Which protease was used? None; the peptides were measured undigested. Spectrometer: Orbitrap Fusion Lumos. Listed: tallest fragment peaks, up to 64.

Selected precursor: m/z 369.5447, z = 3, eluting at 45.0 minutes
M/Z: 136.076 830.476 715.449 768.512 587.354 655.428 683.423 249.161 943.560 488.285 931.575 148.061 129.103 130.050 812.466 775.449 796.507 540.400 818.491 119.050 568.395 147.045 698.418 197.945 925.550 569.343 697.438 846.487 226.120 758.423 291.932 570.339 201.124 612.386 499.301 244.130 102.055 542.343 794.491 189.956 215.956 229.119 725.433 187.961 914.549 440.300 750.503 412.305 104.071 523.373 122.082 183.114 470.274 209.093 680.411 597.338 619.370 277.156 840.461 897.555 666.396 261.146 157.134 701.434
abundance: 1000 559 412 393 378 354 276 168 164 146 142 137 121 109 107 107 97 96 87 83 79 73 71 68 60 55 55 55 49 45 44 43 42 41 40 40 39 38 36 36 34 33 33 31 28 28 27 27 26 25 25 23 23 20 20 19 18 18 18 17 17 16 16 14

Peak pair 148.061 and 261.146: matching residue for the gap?
The observed gap, 113.085, agrees with the residue mass of leucine or isoleucine (L/I), 113.084.

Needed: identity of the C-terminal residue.
Glutamate (E)

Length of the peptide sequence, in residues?
9 amino acid residues.

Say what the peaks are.
| m/z | ion |
|---|---|
| 148.061 | y1 +E |
| 261.146 | y2 +L |
| 488.285 | y4 +RA |
| 587.354 | y5 +V |
| 715.449 | y6 +K |
| 830.476 | y7 +D |
| 943.560 | y8 +L |
| 277.156 | b2 +YL |
| 775.449 | b6 |
| 846.487 | b7 +A |
| 130.050 | y1-H2O |
| 470.274 | y4-H2O |
| 569.343 | y5-H2O |
| 697.438 | y6-H2O |
| 698.418 | y6-NH3 |
| 812.466 | y7-H2O |
| 925.550 | y8-H2O |
| 758.423 | b6-NH3 |
| 249.161 | a2 |
| 818.491 | a7 |
| 201.124 | int. LD-CO |
| 229.119 | int. LD |
| 244.130 | int. DK |
| 440.300 | int. VRAL |
| 499.301 | int. DKVR |
| 102.055 | Imm-E |
| 136.076 | Imm-Y |

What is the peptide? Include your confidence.
YLDKVRALE (firm, 99%)

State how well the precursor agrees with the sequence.
Since the calculated m/z is 369.5450, the error works out to -0.8 ppm.